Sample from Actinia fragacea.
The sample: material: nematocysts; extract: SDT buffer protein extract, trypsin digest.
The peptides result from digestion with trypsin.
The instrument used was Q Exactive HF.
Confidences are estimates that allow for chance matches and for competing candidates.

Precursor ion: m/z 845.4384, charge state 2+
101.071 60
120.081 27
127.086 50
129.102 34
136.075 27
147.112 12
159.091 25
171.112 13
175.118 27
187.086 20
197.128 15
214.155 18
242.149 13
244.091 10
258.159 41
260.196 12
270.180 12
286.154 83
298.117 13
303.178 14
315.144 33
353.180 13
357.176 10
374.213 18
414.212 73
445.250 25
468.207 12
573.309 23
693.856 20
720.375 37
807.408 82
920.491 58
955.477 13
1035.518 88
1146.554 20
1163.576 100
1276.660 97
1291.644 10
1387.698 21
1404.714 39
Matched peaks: 175.118 = y1 | 303.178 = y2 | 374.213 = y3 | 445.250 = y4 | 573.309 = y5 | 720.375 = y6 | 807.408 = y7 | 920.491 = y8 | 1035.518 = y9 | 1163.576 = y10 | 1276.660 = y11 | 1404.714 = y12 | 286.154 = b2 | 414.212 = b3 | 1387.698 = b12 | 1146.554 = y10-NH3 | 693.856 = y12-H2O(2+) | 258.159 = a2 | 214.155 = int. QL-CO | 242.149 = int. QL | 244.091 = int. QD | 315.144 = int. WQ | 357.176 = int. LQD | 101.071 = Q immonium | 120.081 = F immonium | 159.091 = W immonium
Top hit: VWQLQDLSFQAAQR (0.99)
Modified residues: none
Calculated monoisotopic mass: 1688.8635 Da
Precursor mass error: -0.7 ppm
Share of listed intensity explained: 81%
Bond coverage: 12 of 13
Protein: UDP-glucose:glycoprotein glucosyltransferase 1-like (LOC116286819, A0A6P8H9U8)
Neutral mass: 1688.862 Da